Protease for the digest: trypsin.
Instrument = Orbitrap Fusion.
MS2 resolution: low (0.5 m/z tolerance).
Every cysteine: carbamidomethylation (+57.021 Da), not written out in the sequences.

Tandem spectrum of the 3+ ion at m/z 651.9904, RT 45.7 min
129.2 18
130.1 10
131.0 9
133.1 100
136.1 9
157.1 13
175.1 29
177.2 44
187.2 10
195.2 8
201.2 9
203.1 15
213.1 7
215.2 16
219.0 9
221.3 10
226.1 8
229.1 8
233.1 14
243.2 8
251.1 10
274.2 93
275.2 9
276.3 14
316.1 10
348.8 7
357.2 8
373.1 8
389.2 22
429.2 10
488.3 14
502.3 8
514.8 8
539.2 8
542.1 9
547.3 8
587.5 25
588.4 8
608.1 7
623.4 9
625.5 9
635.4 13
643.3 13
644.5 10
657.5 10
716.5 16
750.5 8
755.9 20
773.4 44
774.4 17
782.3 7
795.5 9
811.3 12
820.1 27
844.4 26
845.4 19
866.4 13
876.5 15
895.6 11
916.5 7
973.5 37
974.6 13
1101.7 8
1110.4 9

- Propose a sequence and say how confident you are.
  SDIENFFKEAGEVVDVR, probability 99%

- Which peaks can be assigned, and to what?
  274.2 y2, 773.4 y7, 973.5 y9, 175.1 y1, 820.1 y14(2+), 844.4 y8, 587.5 y5, 389.2 y3, 755.9 y13(2+), 774.4 y7 iso1, 716.5 y6, 876.5 y15(2+), 203.1 b2, 488.3 y4, 974.6 y9 iso1, 157.1 y1-H2O, 316.1 b3, 1110.4 b9, 195.2 y3(2+), 1101.7 y10, 588.4 y5 iso1

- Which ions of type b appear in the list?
  b2, b3 and b9.

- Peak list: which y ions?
  y1, y2, y3, y4, y5, y6, y7, y8, y9, y10, y13, y14 and y15.

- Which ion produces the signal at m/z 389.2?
  Peak at m/z 389.2, assigned y3: the last 3 residues (DVR), charge 1+.